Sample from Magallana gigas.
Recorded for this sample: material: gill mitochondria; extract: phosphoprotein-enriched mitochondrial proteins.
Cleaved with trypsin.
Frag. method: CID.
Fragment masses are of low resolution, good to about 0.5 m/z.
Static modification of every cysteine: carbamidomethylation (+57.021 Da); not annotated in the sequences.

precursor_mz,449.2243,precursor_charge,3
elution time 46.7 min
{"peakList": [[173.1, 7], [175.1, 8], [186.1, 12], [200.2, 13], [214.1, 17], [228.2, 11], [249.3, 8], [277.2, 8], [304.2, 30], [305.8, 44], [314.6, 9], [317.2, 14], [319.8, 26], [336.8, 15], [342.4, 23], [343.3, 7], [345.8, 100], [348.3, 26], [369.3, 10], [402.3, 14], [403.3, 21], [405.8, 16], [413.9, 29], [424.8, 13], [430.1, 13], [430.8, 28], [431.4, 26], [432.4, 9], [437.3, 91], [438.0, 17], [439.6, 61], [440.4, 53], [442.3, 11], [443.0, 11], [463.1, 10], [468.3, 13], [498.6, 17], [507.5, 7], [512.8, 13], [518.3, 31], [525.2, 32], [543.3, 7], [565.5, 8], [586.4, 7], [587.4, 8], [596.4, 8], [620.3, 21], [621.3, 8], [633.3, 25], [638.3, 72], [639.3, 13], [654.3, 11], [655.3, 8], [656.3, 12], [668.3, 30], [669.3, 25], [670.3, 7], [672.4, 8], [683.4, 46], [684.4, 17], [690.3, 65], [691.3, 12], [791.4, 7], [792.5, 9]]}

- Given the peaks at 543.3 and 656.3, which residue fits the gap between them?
  Peak-to-peak difference 113.0; matches leucine or isoleucine (L/I), residue mass 113.1.

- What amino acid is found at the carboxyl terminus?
  Arginine (R)

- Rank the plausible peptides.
  EKDIGIGDDVER, almost certain

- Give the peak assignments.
  345.8 is y(6)^2; 638.3 is b(6)-18; 690.3 is y(6); 518.3 is y(4); 304.2 is y(2); 430.8 is y(8)^2; 319.8 is b(6)-18^2; 633.3 is y(5); 403.3 is y(3); 405.8 is b(8)-18^2; 317.2 is y(5)^2; 402.3 is y(7)^2; 639.3 is b(6)-18+i; 512.8 is b(10)-18^2; 468.3 is b(4)-18; 691.3 is y(6)+i; 656.3 is b(6); 175.1 is y(1); 672.4 is y(6)-18; 586.4 is b(11)^2; 543.3 is b(5)